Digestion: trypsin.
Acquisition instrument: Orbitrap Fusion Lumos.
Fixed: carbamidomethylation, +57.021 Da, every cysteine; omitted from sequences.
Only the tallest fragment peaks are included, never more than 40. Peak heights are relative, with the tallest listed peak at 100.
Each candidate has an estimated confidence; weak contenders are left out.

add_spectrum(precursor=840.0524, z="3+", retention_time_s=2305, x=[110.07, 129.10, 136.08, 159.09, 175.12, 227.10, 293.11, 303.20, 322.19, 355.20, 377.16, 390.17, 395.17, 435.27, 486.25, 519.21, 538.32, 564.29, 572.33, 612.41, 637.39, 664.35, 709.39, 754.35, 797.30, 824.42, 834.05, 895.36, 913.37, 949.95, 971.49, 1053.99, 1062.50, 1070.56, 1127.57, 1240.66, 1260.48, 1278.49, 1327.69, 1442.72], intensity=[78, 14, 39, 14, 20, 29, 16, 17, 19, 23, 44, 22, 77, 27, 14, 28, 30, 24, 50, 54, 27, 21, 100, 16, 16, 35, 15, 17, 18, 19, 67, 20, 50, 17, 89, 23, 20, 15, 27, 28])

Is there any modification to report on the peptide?
Yes, namely deamidation on N9.

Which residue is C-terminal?
Residue: arginine (R).

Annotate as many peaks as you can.
175.12 y1
322.19 y2
435.27 y3
572.33 y4
709.39 y5
355.20 y5++
824.42 y6
971.49 y7
486.25 y7++
1070.56 y8
1127.57 y9
564.29 y9++
1240.66 y10
1327.69 y11
664.35 y11++
1442.72 y12
1062.50 y17++
754.35 y18+++
395.17 b3
913.37 b7
1278.49 b10
377.16 b3-H2O
895.36 b7-H2O
1260.48 b10-H2O
834.05 prec-H2O+++
227.10 int PE
293.11 int EY
390.17 int PEY
519.21 int PEYE
797.30 int PEYEYN(+0.98)
110.07 Imm-H
136.08 Imm-Y

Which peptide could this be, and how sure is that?
* EQHPEYEYN(+0.98)SIGVFDHHLFR [high, 99%]